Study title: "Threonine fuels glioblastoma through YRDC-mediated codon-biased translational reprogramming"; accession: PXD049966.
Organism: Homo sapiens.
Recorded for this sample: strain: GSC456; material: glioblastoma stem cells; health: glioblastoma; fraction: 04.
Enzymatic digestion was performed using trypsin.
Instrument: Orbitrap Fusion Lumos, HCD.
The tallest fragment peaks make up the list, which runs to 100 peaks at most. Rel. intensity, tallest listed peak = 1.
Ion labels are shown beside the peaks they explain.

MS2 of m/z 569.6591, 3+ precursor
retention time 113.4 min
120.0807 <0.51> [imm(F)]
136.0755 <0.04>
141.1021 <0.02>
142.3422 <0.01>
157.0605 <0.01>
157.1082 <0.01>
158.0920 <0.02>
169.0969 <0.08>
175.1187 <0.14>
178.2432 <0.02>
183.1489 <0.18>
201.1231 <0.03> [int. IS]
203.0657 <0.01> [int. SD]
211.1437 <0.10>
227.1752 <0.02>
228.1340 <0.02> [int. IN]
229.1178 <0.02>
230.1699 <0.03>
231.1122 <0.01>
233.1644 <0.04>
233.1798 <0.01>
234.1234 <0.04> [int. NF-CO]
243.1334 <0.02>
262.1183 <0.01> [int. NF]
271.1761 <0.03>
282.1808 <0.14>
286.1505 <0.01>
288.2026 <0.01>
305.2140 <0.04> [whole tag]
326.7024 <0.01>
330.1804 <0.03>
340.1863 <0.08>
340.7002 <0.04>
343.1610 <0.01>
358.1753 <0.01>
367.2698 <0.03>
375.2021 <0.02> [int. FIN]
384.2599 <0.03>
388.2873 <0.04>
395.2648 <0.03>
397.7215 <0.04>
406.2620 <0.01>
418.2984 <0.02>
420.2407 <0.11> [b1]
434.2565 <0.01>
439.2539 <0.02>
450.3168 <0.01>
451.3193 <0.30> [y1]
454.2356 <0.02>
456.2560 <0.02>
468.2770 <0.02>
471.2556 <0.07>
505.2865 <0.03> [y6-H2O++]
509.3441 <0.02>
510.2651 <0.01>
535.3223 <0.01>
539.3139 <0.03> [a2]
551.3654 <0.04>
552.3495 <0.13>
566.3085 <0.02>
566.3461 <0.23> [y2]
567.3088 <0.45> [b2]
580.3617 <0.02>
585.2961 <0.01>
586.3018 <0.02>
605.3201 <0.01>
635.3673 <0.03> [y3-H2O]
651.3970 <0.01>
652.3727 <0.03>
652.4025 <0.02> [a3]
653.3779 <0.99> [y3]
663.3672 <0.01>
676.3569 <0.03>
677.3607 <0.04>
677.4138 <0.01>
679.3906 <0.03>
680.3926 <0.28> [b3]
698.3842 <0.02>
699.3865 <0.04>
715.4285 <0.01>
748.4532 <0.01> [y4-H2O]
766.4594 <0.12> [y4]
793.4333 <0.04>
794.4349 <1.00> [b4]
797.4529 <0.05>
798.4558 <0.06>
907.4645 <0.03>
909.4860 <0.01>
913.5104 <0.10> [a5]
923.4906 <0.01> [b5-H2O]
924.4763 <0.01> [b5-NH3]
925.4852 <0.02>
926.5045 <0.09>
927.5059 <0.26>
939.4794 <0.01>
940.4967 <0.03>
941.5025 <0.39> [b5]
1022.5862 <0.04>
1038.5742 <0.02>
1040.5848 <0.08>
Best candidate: (tmtpro)-DFINFISDK(tmtpro) (near certain, 99%)
PTMs: a TMTpro tag on the N-terminus and a TMTpro tag on K9 | Molecular formula: C67[13C]14H125N13[15N]4O22 | Calculated mass: 1705.9536 Da | Mass error: +1.1 ppm | Explained intensity: 63% | Bonds covered: 8 of 8 | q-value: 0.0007 | From protein: Thioredoxin-related transmembrane protein 1 (TMX1, Q9H3N1) | Protein positions: 122-130 | Taxon: Homo sapiens | Measured neutral mass: 1705.955 Da | Order taken from the database: none